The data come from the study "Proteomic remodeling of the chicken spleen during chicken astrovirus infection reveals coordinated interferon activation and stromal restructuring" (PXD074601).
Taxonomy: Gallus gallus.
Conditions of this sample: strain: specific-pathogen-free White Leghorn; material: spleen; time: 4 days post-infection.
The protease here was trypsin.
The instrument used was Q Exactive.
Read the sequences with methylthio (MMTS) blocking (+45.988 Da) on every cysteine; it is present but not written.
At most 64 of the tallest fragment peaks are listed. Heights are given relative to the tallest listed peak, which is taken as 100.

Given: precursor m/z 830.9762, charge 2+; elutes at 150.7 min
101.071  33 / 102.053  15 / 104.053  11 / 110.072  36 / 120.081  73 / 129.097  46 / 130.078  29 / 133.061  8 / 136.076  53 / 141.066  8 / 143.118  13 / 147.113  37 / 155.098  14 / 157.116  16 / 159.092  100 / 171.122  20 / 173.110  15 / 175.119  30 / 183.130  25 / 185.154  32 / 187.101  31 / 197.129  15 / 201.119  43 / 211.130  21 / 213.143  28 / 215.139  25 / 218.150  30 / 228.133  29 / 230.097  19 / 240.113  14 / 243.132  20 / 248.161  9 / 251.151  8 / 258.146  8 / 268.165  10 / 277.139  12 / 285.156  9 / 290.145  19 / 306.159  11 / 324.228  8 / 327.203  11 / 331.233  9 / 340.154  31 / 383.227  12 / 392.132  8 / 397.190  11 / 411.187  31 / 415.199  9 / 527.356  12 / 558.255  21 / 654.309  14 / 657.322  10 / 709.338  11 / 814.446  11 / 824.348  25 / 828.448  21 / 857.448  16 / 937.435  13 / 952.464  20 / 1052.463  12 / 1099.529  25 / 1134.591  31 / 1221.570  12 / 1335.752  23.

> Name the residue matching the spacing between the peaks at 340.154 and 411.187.
The observed gap, 71.033, agrees with the residue mass of alanine (A), 71.037.

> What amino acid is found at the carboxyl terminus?
Lysine, symbol K.

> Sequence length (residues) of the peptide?
A total of 15 residues.

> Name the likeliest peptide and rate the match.
(pyro)-QEVAFVLHNLPVIAK
Confidence in the match: 99%
Lower-ranked matches: none in contention

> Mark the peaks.
y(1) (147.113); y(2) (218.150); y(3) (331.233); y(5) (527.356); b(3) (340.154); b(4) (411.187); b(5) (558.255); b(6) (657.322); b(10) (1134.591); imm(Q) (101.071); imm(H) (110.072); imm(F) (120.081)